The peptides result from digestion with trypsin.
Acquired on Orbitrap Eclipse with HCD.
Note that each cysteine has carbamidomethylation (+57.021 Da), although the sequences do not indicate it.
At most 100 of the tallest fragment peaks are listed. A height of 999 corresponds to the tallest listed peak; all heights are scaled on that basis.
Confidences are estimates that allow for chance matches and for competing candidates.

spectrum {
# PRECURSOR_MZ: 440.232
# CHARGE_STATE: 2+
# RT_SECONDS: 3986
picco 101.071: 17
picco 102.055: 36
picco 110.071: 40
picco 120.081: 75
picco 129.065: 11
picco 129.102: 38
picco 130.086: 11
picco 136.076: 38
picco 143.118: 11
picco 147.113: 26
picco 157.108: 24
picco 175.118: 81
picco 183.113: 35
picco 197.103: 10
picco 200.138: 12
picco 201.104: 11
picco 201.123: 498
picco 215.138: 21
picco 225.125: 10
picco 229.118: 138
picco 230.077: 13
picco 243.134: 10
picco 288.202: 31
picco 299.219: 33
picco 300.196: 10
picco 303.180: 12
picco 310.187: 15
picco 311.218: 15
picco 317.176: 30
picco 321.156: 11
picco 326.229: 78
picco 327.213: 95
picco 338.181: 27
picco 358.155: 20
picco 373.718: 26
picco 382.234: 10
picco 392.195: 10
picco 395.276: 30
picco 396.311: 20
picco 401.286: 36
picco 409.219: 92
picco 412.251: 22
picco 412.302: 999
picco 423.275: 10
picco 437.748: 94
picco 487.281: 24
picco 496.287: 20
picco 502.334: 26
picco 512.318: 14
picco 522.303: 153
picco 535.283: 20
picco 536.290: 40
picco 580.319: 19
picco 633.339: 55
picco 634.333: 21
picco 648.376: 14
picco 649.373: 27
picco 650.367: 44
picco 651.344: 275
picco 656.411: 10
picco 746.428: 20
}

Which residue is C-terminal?
Arginine (R).

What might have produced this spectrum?
1. DLELAYR (confidence 0.98)

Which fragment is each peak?
mz,ion
102.06,immonium E
136.08,immonium Y
157.11,y1-H2O+
175.12,y1+
201.12,a2+
215.14,LE-CO internal
229.12,b2+
243.13,LE internal
321.16,y2-NH3+
338.18,y2+
358.16,b3+
392.20,y3-NH3+
409.22,y3+
522.30,y4+
633.34,y5-H2O+
651.34,y5+

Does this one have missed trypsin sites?
Missed sites: 0.

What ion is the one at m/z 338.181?
The signal at m/z 338.181 corresponds to y2+, namely the last 2 residues (YR), charge 1+.